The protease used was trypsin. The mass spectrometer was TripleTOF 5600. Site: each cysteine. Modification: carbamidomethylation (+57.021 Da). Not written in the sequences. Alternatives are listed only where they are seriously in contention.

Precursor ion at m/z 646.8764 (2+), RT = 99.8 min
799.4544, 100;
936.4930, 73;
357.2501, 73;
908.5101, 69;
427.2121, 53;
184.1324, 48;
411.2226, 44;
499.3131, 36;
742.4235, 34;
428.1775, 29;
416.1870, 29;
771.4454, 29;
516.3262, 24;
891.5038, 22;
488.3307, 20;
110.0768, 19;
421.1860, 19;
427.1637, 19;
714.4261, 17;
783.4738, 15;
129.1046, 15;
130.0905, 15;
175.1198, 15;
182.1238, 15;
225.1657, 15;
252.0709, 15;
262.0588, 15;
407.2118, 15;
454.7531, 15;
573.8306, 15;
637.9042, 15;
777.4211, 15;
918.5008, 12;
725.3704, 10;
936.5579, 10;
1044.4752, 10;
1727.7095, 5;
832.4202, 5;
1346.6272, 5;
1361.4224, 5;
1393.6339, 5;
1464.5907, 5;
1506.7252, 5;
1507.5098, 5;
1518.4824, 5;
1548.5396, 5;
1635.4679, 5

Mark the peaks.
* 357.2501 = y_3
* 777.4211 = y_7
* 516.3262 = b_4
* 742.4235 = b_6
* 799.4544 = b_7
* 936.4930 = b_8
* 573.8306 = b_10++
* 918.5008 = b_8-H2O
* 488.3307 = a_4
* 714.4261 = a_6
* 771.4454 = a_7
* 908.5101 = a_8

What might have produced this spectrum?
#1 RIFVPEGHPLK: very high

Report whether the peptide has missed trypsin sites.
The chain stayed uncut after R1, which makes 1.